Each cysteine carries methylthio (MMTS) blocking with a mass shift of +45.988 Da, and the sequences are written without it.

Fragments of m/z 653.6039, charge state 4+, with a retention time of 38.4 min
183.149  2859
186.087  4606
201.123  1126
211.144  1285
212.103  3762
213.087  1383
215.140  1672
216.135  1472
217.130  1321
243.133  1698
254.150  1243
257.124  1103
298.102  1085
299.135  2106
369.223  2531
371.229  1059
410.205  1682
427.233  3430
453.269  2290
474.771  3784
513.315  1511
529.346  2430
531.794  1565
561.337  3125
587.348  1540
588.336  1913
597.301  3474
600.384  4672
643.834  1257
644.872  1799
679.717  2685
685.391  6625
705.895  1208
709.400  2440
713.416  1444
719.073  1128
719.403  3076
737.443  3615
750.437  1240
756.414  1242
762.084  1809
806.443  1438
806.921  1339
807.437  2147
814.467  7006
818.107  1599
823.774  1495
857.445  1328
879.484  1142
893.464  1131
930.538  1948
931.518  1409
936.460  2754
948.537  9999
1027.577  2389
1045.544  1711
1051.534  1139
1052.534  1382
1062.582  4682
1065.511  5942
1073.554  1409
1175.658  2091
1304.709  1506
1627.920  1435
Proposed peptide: AAGQETPNSKPILEINPNHALIQR, probability 99%
Molecular formula: C113H187N35O36 | Monoisotopic mass: 2610.3878 Da | Backbone bonds with an ion: 13 of 23 | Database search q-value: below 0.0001 | From protein: Heat shock protein 83 (LOC103514323, A0A1S3D9T9) | Position in protein: 575-598 | Neutral mass: 2610.386 Da | Order taken from the database: G3-Q4, P7-K10, P11-I12, P17-N18, L21-R24
Fragment annotation: 183.15 internal PI-CO; 186.09 internal GQ; 211.14 internal PI; 212.10 internal PN; 215.14 internal LE-CO; 216.14 internal SK; 243.13 internal LE; 257.12 internal AGQ; 299.14 internal PNS; 369.22 y6++; 427.23 internal PNSK; 453.27 internal PILE; 474.77 y8++; 529.35 y4; 531.79 y9++; 588.34 y10++; 600.38 y5; 685.39 y18+++; 709.40 y12++; 719.07 y19+++; 737.44 y6; 762.08 y20+++; 814.47 y14++; 823.77 y22+++; 931.52 y8-NH3; 948.54 y8; 1027.58 y18++; 1045.54 y9-NH3; 1062.58 y9; 1175.66 y10; 1304.71 y11; 1627.92 y14

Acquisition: The sample analysed here came from Diaphorina citri. Peptides were generated by digestion with trypsin. Instrument | Q Exactive.